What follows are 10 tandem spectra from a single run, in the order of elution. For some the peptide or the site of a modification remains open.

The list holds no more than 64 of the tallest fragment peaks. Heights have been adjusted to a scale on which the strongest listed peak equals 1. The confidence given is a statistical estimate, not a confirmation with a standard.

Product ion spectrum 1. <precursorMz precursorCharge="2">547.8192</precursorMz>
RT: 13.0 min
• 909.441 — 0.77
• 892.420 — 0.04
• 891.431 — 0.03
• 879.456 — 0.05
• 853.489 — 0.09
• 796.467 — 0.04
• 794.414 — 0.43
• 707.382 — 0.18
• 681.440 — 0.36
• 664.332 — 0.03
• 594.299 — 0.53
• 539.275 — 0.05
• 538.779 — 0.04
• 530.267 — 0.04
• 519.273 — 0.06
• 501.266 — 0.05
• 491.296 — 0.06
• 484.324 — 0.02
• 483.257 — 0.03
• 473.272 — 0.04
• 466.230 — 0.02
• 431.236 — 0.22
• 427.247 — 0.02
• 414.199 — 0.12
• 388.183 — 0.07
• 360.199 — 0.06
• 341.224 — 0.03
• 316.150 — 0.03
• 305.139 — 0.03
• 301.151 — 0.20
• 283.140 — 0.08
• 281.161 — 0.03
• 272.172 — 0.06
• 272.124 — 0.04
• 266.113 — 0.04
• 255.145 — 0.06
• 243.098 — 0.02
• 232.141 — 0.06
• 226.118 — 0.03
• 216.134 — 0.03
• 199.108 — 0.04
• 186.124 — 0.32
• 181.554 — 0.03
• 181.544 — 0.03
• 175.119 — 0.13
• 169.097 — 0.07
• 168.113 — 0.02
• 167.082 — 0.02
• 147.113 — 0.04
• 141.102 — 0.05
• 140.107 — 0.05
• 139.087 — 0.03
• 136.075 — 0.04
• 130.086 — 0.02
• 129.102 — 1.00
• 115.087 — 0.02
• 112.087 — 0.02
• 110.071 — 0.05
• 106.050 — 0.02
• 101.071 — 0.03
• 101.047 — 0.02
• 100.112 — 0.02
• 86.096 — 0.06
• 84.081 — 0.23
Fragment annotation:
681.440 y5
84.081 Imm-K-NH3
175.119 y1
414.199 b4
853.489 y7
255.145 y2-NH3
272.172 y2
796.467 y6
281.161 b3-H2O
341.224 y5++
112.087 Imm-R-NH3
427.247 y7++
Likeliest peptide: GK(+56.03)GDPK(+56.03)KPR (15%) or GK(+56.03)GDPKK(+56.03)PR (10%)
Precursor neutral mass: 1093.624 Da

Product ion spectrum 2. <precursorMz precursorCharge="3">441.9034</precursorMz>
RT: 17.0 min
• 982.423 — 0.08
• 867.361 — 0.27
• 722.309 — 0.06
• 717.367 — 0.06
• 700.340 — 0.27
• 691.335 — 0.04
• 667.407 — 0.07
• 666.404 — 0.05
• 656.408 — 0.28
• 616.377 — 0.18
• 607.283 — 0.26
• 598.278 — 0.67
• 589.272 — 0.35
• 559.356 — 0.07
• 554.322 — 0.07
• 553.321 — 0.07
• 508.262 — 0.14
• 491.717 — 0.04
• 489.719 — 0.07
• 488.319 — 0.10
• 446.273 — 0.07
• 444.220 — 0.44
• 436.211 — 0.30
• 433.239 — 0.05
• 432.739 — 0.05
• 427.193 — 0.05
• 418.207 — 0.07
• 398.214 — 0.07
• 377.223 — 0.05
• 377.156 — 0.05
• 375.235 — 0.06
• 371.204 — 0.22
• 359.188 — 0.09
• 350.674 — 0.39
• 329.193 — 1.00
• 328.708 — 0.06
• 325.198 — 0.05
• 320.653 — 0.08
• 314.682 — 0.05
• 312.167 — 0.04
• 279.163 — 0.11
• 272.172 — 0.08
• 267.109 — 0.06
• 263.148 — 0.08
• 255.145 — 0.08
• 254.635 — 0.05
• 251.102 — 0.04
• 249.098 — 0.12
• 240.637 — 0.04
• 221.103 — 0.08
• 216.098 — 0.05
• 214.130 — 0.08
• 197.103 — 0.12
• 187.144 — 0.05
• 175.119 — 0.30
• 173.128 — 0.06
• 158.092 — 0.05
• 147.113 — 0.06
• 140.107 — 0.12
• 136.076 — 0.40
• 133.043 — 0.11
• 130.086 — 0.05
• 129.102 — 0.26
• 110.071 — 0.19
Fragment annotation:
175.119 y1
656.408 y5
371.204 b3
110.071 Imm-H
508.262 b4
133.043 Imm-C(cam)
446.273 y3
559.356 y4
328.708 y5++
158.092 y1-NH3
254.635 b4++
Likeliest peptide: RVDHC(+57.02)PIK(+56.03)SR (90%)
Calculated monoisotopic mass: 1322.6877 Da | Protein match: Peptidyl-prolyl cis-trans isomerase FKBP2 (FKBP2, P26885) | Protein's organism: Homo sapiens | Precursor neutral mass: 1322.688 Da

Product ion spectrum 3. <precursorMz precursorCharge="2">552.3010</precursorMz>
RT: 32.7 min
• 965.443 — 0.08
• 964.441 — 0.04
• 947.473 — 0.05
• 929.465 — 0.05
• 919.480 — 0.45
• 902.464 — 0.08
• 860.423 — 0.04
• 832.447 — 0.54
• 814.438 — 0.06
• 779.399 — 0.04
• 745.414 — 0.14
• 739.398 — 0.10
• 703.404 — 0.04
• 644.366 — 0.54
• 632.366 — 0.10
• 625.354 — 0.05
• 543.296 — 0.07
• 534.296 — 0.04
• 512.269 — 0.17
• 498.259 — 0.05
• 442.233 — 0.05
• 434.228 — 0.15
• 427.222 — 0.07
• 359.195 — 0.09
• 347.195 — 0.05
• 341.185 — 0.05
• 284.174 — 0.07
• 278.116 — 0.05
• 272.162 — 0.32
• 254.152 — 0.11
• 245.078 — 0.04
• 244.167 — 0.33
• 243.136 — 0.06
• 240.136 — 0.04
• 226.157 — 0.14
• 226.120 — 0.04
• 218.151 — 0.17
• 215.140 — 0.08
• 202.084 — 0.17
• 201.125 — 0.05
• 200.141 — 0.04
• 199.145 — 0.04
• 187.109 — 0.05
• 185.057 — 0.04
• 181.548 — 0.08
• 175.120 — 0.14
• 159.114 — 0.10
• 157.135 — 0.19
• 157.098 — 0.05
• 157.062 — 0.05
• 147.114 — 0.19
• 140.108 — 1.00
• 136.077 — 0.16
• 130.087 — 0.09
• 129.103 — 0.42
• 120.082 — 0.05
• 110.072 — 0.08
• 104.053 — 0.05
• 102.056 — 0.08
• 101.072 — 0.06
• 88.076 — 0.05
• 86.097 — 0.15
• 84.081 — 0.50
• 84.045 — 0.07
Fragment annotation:
832.447 y8
644.366 y6
84.081 Imm-K-NH3
919.480 y9
129.103 y1-H2O
244.167 a2
272.162 b2
147.114 y1
157.135 a1
218.151 y2
434.228 y4
86.097 Imm-L/I
745.414 y7
254.152 b2-H2O
739.398 b7-H2O
130.087 y1-NH3
359.195 b3
102.056 Imm-E
427.222 internal PLSE
543.296 precursor-H2O++
84.045 Imm-E-H2O
814.438 y8-H2O
442.233 b4-H2O
201.125 y2-NH3
347.195 y3
341.185 b3-H2O
498.259 internal PLSEA
200.141 y2-H2O
Likeliest peptide: K(+56.03)SSTPLSEAK (80%) or (+56.03)-KSSTPLSEAK (10%)
Protein match: Microtubule-associated protein 1B (MAP1B, P46821) | Protein's organism: Homo sapiens | Precursor neutral mass: 1102.587 Da

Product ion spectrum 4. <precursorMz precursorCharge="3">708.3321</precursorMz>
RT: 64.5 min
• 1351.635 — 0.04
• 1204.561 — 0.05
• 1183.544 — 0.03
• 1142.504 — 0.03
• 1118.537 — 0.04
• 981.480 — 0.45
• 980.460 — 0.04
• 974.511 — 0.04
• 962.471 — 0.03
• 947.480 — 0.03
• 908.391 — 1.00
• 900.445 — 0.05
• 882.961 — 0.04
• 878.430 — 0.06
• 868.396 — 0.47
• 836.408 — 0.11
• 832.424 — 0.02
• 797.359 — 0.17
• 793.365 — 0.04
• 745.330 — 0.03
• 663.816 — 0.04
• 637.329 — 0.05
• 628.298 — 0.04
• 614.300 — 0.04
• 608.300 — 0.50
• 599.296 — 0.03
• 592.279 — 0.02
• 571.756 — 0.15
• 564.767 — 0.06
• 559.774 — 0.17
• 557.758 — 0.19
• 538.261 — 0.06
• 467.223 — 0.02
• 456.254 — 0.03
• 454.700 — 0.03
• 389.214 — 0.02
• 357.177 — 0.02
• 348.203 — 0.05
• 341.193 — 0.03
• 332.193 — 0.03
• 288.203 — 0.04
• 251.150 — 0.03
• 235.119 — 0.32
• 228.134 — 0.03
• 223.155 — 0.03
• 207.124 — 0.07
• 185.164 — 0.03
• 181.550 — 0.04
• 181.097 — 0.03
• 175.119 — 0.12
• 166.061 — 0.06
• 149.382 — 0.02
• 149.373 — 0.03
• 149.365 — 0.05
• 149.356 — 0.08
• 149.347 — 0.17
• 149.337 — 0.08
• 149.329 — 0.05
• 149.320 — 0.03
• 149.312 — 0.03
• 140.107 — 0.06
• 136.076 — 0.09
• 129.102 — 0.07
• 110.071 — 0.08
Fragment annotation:
908.391 b6
608.300 y10++
868.396 y7
981.480 y8
235.119 internal PH
559.774 y9++
797.359 y6
571.756 b8++
175.119 y1
136.076 Imm-Y
110.071 Imm-H
207.124 internal PH-CO
538.261 y4
637.329 y5
900.445 y14++
348.203 internal PHL
628.298 b9++
793.365 b5
980.460 y15++
663.816 b10++
1118.537 y9
599.296 y10-H2O++
251.150 internal HL
223.155 internal HL-CO
1142.504 b8
456.254 internal K(+56.03)RD
454.700 b6++
467.223 y3
Likeliest peptide: YC(+57.02)EK(+56.03)RDPHLAC(+57.02)VAYER (85%)
Calculated monoisotopic mass: 2121.9724 Da | Precursor neutral mass: 2121.974 Da

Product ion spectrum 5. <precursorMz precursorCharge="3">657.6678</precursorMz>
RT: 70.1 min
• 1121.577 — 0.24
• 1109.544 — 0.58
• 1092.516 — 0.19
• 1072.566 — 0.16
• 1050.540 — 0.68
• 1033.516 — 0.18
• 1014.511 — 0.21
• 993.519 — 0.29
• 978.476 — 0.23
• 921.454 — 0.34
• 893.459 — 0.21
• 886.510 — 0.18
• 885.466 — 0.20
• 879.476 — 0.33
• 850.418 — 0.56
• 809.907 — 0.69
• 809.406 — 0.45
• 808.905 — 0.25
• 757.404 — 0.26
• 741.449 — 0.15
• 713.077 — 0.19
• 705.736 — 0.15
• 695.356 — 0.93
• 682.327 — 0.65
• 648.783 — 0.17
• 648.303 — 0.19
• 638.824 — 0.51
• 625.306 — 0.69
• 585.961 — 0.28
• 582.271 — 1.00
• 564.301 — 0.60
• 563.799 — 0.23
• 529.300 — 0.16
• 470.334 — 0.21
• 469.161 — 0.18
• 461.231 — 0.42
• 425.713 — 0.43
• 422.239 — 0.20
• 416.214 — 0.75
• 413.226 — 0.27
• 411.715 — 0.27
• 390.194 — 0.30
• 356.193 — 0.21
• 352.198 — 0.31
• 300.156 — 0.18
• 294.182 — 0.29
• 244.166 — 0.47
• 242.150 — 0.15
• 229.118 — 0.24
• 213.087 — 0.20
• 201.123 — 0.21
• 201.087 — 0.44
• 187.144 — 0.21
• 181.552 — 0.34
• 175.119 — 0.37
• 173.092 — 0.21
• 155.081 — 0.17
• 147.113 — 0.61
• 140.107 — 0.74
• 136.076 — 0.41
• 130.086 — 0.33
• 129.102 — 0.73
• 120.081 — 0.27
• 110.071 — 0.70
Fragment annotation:
582.271 y4
695.356 y5
129.102 y1-H2O
625.306 b7
1050.540 y8
682.327 b8
147.113 y1
850.418 b10
638.824 b14++
425.713 b10++
461.231 b11++
921.454 b11
130.086 y1-NH3
879.476 y6
390.194 b9++
993.519 y7
294.182 y2
120.081 Imm-F
413.226 b5
1121.577 y9
978.476 b12
356.193 internal GNK(+56.03)
893.459 y16++
213.087 internal PN(+0.98)
422.239 y3
1092.516 b13
1033.516 y8-NH3
155.081 internal GP
Likeliest peptide: GGAARPN(+0.98)GPAAGNK(+56.03)IC(+57.02)QFK (90%)
Calculated monoisotopic mass: 1969.9792 Da | Protein match: Ras-related protein Rab-5C (RAB5C, P51148) | Protein's organism: Homo sapiens | Precursor neutral mass: 1969.982 Da

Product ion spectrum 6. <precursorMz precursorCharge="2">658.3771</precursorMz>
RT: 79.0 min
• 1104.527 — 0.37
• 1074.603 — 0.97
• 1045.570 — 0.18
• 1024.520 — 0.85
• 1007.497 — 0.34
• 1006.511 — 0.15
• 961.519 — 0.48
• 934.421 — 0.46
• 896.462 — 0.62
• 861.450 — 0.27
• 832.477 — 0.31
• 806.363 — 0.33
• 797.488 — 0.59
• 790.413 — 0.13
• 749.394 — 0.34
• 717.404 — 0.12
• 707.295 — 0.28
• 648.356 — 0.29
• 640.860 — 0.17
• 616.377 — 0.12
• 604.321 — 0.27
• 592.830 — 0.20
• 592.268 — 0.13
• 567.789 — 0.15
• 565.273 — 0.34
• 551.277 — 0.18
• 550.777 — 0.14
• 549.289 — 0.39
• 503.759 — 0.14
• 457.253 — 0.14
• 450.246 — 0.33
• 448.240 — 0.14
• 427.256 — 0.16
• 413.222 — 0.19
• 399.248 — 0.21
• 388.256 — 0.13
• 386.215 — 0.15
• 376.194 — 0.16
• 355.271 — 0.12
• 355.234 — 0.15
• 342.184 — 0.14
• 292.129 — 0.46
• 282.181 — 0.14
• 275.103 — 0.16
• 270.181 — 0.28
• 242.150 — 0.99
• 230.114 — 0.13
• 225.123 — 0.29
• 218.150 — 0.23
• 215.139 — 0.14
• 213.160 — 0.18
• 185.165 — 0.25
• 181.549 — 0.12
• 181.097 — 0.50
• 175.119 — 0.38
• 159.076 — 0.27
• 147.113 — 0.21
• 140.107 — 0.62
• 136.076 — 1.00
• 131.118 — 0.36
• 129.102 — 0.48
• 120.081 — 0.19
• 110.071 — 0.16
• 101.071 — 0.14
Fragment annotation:
242.150 b2
1074.603 y9
961.519 y8
129.102 y1-H2O
549.289 y5
832.477 y7
225.123 b2-NH3
648.356 y6
218.150 y2
147.113 y1
592.830 y10-H2O++
427.256 internal LEK(+56.03)
355.234 b3
101.071 Imm-Q
448.240 y4
Likeliest peptide: LQLEK(+56.03)VTTEAK (90%)
Calculated monoisotopic mass: 1314.7395 Da | Precursor neutral mass: 1314.740 Da

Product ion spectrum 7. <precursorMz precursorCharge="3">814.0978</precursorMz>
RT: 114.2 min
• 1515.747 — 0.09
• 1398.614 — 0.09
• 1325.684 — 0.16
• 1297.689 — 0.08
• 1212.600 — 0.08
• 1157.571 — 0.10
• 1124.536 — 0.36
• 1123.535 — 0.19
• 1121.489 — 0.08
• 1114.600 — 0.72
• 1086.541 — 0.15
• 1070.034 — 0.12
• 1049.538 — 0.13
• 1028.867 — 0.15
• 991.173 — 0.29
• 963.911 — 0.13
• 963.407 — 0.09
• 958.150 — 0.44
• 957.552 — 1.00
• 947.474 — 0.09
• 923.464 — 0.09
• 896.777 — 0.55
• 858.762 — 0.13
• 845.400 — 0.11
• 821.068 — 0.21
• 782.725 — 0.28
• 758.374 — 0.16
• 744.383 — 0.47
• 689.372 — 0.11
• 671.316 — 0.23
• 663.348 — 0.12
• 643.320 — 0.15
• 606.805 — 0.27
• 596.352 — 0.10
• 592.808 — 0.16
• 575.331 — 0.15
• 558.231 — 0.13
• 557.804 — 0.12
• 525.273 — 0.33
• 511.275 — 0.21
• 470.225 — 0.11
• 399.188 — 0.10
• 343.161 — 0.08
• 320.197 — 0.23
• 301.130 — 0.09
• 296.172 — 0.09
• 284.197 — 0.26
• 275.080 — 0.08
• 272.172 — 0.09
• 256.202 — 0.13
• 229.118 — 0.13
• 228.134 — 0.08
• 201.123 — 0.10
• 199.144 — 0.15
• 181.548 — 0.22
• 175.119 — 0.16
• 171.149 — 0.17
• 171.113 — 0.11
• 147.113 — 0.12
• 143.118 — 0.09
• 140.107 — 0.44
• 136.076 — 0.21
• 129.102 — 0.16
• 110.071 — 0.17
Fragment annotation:
1114.600 y10
525.273 b8++
606.805 b9++
284.197 b2
136.076 Imm-Y
110.071 Imm-H
175.119 y1
1325.684 b10
575.331 y5
199.144 b3++
256.202 a2
1049.538 b8
1070.034 y18-NH3++
663.348 b10++
557.804 y10++
689.372 y6
1297.689 a10
1212.600 b9
Likeliest peptide: K(+56.03)VIEDRDHYIPNTLNPVFGR as its M+1 isotope (40%)
Precursor neutral mass: 2439.272 Da (M+1 peak)

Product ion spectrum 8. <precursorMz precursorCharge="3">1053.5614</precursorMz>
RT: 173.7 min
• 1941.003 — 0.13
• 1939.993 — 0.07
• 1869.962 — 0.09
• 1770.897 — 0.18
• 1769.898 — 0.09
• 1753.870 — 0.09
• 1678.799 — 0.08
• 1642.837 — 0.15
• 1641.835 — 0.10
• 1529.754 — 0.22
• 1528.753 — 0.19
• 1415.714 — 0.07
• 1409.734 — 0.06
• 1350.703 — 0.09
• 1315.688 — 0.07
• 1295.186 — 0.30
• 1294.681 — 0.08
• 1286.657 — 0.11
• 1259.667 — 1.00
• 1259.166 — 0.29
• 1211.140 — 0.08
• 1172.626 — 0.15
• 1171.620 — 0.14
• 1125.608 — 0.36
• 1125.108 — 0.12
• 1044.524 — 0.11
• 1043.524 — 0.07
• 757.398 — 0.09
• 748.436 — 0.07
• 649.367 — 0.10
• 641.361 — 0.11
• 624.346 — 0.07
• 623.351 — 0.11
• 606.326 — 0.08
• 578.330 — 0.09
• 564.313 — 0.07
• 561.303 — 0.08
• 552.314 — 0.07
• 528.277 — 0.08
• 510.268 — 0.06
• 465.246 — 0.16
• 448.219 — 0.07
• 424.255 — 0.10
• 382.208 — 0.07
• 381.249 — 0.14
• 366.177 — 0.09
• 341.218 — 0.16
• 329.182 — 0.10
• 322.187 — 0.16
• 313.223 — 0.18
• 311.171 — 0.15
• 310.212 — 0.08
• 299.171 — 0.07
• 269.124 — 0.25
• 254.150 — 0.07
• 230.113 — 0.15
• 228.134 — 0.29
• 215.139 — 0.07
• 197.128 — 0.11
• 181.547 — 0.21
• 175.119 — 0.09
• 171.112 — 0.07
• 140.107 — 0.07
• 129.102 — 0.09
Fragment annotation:
1259.667 y22++
1125.608 y19++
1295.186 y23++
228.134 b3
269.124 internal PGN
1529.754 y12
313.223 a4
1770.897 y14
341.218 b4
465.246 y7++
322.187 y2
1172.626 y9 isotope
311.171 internal NPV
1642.837 y13
230.113 internal TQ
381.249 internal PVLA
1171.620 y9
1941.003 y16
197.128 internal PV
1286.657 y10
641.361 b7
623.351 b7-H2O
329.182 internal GGLT
424.255 b5-H2O
1869.962 y15
175.119 y1
366.177 internal PGNP
1753.870 y14-NH3
1350.703 y24-NH3++
578.330 internal PGNPVL
1211.140 y21++
310.212 internal PVL
1043.524 y8
564.313 y4
552.314 b6-H2O
624.346 b7-NH3
299.171 internal AVQ
215.139 internal LT
171.112 b2
1409.734 y25++
Likeliest peptide: LGGLTQAPGNPVLAVQIN(+0.98)QDKNFAFLEFR (40%) or LGGLTQAPGNPVLAVQINQ(+0.98)DKNFAFLEFR (35%) or LGGLTQAPGNPVLAVQINQDKN(+0.98)FAFLEFR (15%)
Protein match: Splicing factor U2AF 65 kDa subunit (U2AF2, P26368) | Protein's organism: Homo sapiens | Precursor neutral mass: 3157.662 Da

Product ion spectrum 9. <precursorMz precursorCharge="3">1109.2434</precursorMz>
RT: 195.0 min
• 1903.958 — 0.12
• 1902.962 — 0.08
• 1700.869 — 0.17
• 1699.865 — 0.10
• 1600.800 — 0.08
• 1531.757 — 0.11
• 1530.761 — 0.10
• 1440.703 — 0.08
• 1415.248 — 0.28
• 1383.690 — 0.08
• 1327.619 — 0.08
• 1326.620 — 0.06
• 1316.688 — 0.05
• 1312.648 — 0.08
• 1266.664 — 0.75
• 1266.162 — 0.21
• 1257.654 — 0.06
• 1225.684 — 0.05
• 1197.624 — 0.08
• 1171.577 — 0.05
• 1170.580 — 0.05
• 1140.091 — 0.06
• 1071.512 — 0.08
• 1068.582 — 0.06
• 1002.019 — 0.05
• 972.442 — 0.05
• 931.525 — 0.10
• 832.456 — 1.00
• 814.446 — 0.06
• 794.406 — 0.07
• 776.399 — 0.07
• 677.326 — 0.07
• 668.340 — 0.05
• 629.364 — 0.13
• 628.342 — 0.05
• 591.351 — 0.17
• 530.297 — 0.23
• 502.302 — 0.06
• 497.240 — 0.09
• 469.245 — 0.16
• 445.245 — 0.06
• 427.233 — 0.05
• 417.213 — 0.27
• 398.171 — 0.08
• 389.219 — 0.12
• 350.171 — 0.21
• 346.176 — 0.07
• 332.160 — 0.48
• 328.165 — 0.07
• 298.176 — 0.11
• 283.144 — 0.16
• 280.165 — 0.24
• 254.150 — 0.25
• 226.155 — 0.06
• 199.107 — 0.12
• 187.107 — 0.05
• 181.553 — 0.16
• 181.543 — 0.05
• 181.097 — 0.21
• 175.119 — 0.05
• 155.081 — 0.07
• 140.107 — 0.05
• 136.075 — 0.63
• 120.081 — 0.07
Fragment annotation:
832.456 y8
1266.664 y23++
136.075 Imm-Y
332.160 b3-H2O
1415.248 y26++
417.213 internal PGVY
254.150 internal VPG
280.165 internal PTV-H2O
530.297 internal PGVYI
181.097 internal PT-H2O
350.171 b3
591.351 y5
469.245 a4
629.364 internal PGVYIV
199.107 internal PT
1903.958 y17
1531.757 b28-H2O++
298.176 internal PTV
931.525 y9
1530.761 y14
497.240 b4
398.171 internal SYF
1383.690 y13
1197.624 y11
1312.648 y12
155.081 internal PG
120.081 Imm-F
346.176 internal FPT
328.165 internal FPT-H2O
677.326 b6-H2O
794.406 b7
776.399 b7-H2O
445.245 internal FPTV
1140.091 y20++
1257.654 y23-H2O++
814.446 y8-H2O
1068.582 y10
187.107 b2
1002.019 y18++
Likeliest peptide: VSYFPTVPGVYIVSTK(+57.02)FADEHVPGSPFTVK (70%)
Precursor neutral mass: 3324.708 Da

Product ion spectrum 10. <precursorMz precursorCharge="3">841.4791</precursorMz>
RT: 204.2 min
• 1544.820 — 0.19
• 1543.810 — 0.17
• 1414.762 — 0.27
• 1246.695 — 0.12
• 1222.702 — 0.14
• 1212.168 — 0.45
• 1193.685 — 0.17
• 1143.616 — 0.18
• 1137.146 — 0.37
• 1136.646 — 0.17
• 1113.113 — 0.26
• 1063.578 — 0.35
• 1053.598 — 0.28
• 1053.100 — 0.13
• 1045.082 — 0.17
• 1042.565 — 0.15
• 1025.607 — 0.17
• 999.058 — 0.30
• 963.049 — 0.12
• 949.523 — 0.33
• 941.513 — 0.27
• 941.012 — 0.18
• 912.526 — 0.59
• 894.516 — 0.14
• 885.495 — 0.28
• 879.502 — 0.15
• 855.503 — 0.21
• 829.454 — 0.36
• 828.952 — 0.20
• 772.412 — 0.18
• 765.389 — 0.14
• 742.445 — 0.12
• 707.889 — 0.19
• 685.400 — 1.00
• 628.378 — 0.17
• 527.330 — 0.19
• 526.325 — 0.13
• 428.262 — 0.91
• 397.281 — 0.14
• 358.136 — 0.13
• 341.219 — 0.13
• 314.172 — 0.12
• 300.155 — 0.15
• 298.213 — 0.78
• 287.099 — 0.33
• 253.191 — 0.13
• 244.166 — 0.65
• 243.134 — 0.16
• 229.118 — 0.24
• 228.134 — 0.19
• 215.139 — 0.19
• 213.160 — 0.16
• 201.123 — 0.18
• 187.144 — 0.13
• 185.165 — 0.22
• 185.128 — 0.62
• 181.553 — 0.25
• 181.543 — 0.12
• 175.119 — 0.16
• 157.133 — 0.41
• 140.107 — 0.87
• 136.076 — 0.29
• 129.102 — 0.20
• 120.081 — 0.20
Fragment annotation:
298.213 b3
244.166 y2
185.128 b2
157.133 a2
829.454 y14++ isotope
1063.578 y18++
949.523 y16++
999.058 y17++
136.076 Imm-Y
885.495 y15++
941.513 y16-NH3++ isotope
1414.762 y12
1113.113 y19++
129.102 y1-H2O
828.952 y14++
1544.820 y13 isotope
707.889 y12++
1143.616 y10
772.412 y13++
941.012 y16-NH3++
1543.810 y13
879.502 y8
1042.565 y9
397.281 b4
526.325 b5
341.219 internal VQL
742.445 y7
Likeliest peptide: ALLVEVQLLESK(+56.03)TYHALSNLPK (90%)
Calculated monoisotopic mass: 2521.4156 Da | Protein match: 26S proteasome non-ATPase regulatory subunit 11 (PSMD11, O00231) | Protein's organism: Homo sapiens | Precursor neutral mass: 2521.415 Da

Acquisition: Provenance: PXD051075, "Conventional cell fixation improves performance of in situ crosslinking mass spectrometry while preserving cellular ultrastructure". The study's record names Escherichia coli and Homo sapiens. The enzyme used for digestion was trypsin. Spectra were recorded on Orbitrap Eclipse using HCD fragmentation.